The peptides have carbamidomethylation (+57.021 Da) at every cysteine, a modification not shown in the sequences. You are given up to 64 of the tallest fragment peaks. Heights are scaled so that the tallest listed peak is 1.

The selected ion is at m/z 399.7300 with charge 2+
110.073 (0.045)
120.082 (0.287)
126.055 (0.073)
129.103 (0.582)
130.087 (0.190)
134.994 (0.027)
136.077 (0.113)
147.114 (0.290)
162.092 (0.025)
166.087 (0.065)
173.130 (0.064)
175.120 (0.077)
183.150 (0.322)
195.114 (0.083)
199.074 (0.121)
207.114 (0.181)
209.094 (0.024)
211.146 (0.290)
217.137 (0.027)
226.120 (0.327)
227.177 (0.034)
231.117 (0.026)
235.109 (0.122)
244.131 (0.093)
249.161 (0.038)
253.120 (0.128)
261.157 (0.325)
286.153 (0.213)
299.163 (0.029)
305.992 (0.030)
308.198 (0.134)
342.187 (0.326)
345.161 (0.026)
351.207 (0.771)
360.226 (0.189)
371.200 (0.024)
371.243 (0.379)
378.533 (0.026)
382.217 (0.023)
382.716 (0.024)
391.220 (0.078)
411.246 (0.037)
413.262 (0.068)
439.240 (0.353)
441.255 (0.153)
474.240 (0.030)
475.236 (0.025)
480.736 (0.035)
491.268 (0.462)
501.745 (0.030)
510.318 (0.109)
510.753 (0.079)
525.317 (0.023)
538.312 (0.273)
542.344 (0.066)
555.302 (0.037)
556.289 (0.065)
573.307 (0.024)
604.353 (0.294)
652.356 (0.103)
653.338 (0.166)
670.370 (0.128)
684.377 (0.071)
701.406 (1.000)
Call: PPIMVNK
Match probability: 90%
Modifications: none | Elemental formula: C36H63N9O9S | Calculated monoisotopic mass: 797.4469 Da | Explained intensity: 66% | Cleavages seen: 6 of 6 | Protein: IQ domain-containing protein N (IQCN, Q9H0B3) | Observed mass: 797.445 Da
Assignments: 129.103 is y1-H2O | 130.087 is y1-NH3 | 147.114 is y1 | 183.150 is int PI-CO | 195.114 is b2 | 211.146 is int PI | 231.117 is int MV | 244.131 is y2-NH3 | 261.157 is y2 | 308.198 is b3 | 342.187 is int PIM | 345.161 is int MVN | 351.207 is y6 2+ | 360.226 is y3 | 391.220 is precursor-NH3 2+ | 411.246 is a4 | 439.240 is b4 | 441.255 is int PIMV | 474.240 is y4-NH3 | 491.268 is y4 | 538.312 is b5 | 555.302 is int PIMVN | 604.353 is y5 | 652.356 is b6 | 684.377 is y6-NH3 | 701.406 is y6

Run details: Organism(s): Homo sapiens. MS/MS fragmentation: HCD.